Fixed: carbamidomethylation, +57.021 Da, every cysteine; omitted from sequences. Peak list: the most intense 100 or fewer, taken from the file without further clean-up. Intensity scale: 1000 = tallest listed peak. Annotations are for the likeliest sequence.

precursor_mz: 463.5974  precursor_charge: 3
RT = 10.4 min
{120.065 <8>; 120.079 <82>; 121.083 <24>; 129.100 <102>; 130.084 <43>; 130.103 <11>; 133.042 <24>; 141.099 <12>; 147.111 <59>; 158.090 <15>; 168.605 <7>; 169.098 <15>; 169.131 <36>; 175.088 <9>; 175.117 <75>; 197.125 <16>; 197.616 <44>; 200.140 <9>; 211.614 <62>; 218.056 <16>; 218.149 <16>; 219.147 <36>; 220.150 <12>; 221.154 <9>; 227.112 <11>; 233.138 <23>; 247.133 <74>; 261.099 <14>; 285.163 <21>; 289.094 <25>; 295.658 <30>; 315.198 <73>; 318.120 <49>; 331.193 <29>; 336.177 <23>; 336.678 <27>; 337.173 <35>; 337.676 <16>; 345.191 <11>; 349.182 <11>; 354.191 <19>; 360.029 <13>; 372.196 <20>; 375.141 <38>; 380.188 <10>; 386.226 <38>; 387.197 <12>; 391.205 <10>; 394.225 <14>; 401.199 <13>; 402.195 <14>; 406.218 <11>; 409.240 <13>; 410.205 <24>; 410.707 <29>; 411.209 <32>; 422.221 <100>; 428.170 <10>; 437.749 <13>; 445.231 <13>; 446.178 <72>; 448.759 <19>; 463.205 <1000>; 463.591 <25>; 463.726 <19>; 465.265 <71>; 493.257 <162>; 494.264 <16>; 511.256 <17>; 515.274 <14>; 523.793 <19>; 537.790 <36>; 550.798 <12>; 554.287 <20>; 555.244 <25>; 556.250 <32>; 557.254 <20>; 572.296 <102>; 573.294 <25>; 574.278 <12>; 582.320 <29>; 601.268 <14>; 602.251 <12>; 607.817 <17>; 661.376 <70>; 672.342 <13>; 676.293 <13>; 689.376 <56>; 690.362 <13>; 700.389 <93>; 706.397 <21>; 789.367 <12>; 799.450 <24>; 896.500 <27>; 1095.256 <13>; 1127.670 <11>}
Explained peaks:
  129.100 y(1)-H2O
  130.084 y(1)-NH3
  130.103 y(1)-H2O isotope
  147.111 y(1)
  169.131 int. PV-CO
  197.125 int. PV
  211.614 b(3)++
  218.149 y(2)
  247.133 b(4)++
  285.163 b(2)
  295.658 b(5)++
  315.198 y(3)
  336.678 b(6)-NH3++
  345.191 b(6)++
  394.225 a(3)
  409.240 b(7)++
  422.221 b(3)
  437.749 b(8)++
  448.759 y(9)++
  463.591 precursor+++
  465.265 a(4)
  493.257 b(4)
  494.264 b(4) isotope
  515.274 y(5)
  537.790 b(10)++
  554.287 y(6)-H2O
  572.296 y(6)
  582.320 int. PVKGEA
  672.342 b(6)-NH3
  689.376 b(6)
  700.389 y(7)
  799.450 y(8)
  896.500 y(9)
Peptide call: RQHAPVKGEAPAK
Certainty: 0.99
PTMs: none
Theoretical neutral mass: 1387.7684 Da
Error: +1.4 ppm
Explained intensity: 37%
Species: Mus musculus
Neutral mass: 1387.770 Da
Stretches of unproven order: R1-Q2, E9-A10

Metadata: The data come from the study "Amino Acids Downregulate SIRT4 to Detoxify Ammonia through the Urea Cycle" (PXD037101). The biological source of the sample is Mus musculus. The sample: material: liver; extract: carbamyl-lysine peptide immunoenrichment. Proteins were cut into peptides with trypsin. Recorded with HCD fragmentation (instrument: Orbitrap Fusion Lumos).